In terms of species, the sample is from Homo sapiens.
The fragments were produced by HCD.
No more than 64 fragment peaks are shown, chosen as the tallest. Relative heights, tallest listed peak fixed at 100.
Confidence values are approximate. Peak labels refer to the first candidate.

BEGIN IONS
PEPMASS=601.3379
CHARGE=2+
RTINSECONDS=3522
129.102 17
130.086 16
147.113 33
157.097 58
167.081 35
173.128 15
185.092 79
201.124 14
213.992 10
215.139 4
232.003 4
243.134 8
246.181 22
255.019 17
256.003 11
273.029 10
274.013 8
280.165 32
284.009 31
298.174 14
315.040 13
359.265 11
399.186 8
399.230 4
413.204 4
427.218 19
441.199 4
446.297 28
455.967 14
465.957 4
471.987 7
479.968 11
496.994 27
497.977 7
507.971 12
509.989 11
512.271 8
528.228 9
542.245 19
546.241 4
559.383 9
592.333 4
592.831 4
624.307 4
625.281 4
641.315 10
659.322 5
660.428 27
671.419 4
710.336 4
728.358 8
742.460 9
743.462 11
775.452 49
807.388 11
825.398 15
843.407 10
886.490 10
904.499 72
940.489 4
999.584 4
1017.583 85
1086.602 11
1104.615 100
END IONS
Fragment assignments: 147.11 -> y1 +K; 246.18 -> y2 +V; 359.27 -> y3 +L; 446.30 -> y4 +S; 559.38 -> y5 +L; 660.43 -> y6 +T; 775.45 -> y7 +D; 904.50 -> y8 +E; 1017.58 -> y9 +L; 1104.62 -> y10 +S; 185.09 -> b2 +PS; 298.17 -> b3 +L; 427.22 -> b4 +E; 542.25 -> b5 +D; 843.41 -> b8 +TLS; 129.10 -> y1-H2O; 130.09 -> y1-NH3; 886.49 -> y8-H2O; 1086.60 -> y10-H2O; 167.08 -> b2-H2O; 280.17 -> b3-H2O; 625.28 -> b6-H2O; 825.40 -> b8-H2O; 157.10 -> a2; 592.33 -> p-H2O++; 173.13 -> int SL-CO; 201.12 -> int SL; 215.14 -> int TL; 243.13 -> int LE; 592.83 -> p-H2O++ 13C
ID: PSLEDTLSLVK (confidence 0.99)
Formula: C53H92N12O19
Explained intensity: 73%
Taxon: Homo sapiens
Measured neutral mass: 1200.661 Da